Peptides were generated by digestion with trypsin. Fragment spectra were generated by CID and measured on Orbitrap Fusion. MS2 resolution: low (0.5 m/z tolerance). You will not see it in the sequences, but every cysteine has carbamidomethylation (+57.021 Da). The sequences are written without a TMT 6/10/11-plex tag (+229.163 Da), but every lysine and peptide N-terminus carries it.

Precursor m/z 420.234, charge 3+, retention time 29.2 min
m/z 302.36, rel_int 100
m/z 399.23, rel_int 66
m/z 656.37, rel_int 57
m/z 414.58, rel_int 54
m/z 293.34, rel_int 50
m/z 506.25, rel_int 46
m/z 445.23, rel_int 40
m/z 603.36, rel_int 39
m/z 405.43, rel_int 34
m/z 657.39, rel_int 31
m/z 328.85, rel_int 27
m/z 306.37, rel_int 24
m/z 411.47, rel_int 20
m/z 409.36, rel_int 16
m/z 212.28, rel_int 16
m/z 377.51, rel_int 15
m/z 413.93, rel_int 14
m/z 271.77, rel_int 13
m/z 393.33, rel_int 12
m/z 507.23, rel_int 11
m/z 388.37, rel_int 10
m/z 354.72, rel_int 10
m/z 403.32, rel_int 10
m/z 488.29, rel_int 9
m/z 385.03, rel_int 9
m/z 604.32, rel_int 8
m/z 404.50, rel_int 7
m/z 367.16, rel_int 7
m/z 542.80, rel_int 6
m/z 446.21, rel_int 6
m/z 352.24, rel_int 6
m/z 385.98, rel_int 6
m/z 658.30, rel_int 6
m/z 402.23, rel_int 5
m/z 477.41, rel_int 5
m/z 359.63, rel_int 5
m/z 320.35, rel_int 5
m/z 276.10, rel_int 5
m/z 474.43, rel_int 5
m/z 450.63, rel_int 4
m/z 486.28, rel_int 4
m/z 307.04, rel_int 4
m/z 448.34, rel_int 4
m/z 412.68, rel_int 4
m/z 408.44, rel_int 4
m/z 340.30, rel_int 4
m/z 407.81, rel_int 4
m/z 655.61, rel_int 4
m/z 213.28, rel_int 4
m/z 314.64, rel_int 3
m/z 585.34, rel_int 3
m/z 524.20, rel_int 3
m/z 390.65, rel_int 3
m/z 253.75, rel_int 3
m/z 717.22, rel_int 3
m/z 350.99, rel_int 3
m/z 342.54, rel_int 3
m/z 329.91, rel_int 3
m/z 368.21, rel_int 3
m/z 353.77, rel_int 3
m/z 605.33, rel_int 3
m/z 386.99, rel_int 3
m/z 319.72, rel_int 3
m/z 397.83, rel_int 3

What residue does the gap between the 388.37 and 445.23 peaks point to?
Gap of 56.86 observed, consistent with residue mass 57.02 for glycine (G).

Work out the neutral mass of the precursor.
1257.680 Da. Working: subtract the proton mass 1.00728 from the m/z, then multiply by 3.

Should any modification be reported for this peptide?
No reportable modification.

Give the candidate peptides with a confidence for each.
TGGPNPPPHR
Probability: 0.99

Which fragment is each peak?
409.36,y3
506.25,y4
603.36,y5
302.36,y5 2+
388.37,b2
445.23,b3
656.37,b5
328.85,b5 2+
377.51,b6 2+
488.29,y4-H2O
414.58,parent-H2O 3+
446.21,b3 13C
507.23,y4 13C
604.32,y5 13C
657.39,b5 13C

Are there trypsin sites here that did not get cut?
No, none.

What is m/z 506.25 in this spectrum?
The ion y4 accounts for m/z 506.25: the last 4 residues (PPHR), charge 1+.

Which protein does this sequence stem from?
C2H2-type zinc finger transcription factor (PAPYR_2400, A0ABQ8US40), residues 533 to 542.